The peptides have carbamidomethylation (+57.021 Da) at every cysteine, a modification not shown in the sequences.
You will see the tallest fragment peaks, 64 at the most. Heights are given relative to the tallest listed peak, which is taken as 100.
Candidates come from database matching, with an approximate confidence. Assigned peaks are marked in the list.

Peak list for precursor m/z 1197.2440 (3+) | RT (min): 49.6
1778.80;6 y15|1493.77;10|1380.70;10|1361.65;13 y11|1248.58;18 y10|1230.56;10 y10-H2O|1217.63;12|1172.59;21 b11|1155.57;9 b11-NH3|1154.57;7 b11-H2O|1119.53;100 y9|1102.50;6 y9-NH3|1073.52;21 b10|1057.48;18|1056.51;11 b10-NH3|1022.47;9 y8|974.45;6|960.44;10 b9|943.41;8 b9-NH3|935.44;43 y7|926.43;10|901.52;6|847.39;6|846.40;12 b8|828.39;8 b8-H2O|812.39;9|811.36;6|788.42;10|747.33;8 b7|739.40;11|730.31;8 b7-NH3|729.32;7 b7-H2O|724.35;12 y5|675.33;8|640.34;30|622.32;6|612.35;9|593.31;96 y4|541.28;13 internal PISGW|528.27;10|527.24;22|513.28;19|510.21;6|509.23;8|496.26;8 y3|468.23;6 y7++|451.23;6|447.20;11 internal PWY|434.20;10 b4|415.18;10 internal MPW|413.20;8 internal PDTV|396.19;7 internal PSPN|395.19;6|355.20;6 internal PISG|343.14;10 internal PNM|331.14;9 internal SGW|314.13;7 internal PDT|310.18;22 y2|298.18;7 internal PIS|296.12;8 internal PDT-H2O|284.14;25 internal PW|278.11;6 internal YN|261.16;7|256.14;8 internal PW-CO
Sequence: VGYNPDTVNIVPISGWVGDNMLEPSPNMPWYK, probability 0.99
Molecular formula: C164H241N39O48S2 | Theoretical neutral mass: 3588.7058 Da | Error: +1.2 ppm | Bond coverage: 16 of 31 | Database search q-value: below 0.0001 | Neutral mass: 3588.710 Da | Stretches of unproven order: V1-N4, P5-T7, P12-V17, G18-M21, P26-N27, Y31-K32
Likely co-fragmented peptide: FILGDEIILYTTDGNNIIELK, 2+, precursor 1197.65. Ions: 261.16 [b2], 675.33 [b6], 788.42 [b7], 1217.63 [y11], 1380.70 [y12]

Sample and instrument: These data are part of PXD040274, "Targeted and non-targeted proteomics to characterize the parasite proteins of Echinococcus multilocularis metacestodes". Material from Echinococcus multilocularis was analysed. The sample: material: metacestode vesicle tissue; method: nanoLC C18, Q Exactive, data-dependent label-free. Digestion was done with trypsin. Acquired with HCD fragmentation.